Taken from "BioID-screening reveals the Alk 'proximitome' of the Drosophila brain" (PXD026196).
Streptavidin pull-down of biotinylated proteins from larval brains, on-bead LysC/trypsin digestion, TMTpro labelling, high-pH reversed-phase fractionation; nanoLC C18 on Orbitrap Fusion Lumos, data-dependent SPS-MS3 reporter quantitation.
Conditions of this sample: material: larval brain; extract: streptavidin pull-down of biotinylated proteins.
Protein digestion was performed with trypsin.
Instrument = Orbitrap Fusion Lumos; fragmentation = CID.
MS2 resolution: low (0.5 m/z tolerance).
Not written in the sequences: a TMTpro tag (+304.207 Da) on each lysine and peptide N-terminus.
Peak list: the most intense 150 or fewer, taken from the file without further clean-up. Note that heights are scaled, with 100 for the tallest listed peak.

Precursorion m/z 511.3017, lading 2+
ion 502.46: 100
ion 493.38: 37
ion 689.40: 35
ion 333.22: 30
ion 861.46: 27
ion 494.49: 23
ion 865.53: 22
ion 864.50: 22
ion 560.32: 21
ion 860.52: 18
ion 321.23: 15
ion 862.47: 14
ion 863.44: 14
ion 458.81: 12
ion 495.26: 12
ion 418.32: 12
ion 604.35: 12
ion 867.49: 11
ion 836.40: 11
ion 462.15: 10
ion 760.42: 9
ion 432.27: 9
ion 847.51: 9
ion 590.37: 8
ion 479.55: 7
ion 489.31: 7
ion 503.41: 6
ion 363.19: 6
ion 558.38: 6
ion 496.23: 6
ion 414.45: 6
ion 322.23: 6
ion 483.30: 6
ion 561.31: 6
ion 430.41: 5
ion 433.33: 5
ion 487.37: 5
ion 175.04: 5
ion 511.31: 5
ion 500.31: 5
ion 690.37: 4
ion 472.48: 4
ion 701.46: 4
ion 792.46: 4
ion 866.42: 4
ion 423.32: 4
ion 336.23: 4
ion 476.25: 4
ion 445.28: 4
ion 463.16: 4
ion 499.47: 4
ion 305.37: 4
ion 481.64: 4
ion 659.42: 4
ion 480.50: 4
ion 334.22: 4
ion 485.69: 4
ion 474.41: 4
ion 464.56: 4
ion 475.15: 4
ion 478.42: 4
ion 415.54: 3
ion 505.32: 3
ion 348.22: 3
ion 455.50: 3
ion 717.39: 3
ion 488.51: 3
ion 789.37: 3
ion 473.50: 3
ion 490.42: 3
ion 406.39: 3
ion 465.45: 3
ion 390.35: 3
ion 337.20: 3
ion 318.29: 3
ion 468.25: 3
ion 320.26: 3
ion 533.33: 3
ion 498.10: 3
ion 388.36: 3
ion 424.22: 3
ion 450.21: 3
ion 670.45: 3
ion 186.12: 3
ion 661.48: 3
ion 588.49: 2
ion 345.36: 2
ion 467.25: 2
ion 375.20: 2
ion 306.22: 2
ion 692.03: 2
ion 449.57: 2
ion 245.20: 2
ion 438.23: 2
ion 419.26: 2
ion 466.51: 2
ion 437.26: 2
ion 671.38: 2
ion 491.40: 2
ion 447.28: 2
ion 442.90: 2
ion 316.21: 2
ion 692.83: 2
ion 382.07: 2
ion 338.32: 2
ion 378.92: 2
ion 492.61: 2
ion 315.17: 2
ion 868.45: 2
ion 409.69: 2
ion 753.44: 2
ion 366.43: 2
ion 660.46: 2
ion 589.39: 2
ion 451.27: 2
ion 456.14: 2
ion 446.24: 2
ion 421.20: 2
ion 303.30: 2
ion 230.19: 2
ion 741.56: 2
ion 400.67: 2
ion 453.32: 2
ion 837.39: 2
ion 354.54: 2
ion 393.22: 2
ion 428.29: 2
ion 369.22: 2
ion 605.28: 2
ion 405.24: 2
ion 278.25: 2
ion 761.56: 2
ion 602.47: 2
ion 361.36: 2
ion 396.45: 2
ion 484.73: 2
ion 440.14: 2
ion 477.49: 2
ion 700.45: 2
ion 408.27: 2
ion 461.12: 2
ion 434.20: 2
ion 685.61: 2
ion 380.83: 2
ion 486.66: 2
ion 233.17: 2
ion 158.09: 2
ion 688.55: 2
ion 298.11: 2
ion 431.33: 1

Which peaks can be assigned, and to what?
502.46 -> precursor-H2O++, 689.40 -> b4, 333.22 -> y3, 560.32 -> b3, 418.32 -> b1, 604.35 -> y6, 462.15 -> y4, 760.42 -> b5, 847.51 -> b6, 489.31 -> b2, 561.31 -> b3 M+1, 175.04 -> y1, 690.37 -> b4 M+1, 463.16 -> y4 M+1, 490.42 -> b2 M+1, 390.35 -> a1, 533.33 -> y5, 419.26 -> b1 M+1, 316.21 -> y3-NH3, 315.17 -> y3-H2O, 605.28 -> y6 M+1, 761.56 -> b5 M+1

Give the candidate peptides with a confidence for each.
IAAEASR
Assignment confidence: 0.95

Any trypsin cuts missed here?
There are none.

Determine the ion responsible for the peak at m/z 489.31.
The identity of the m/z 489.31 peak is b2: the first 2 residues (IA), charge 1+.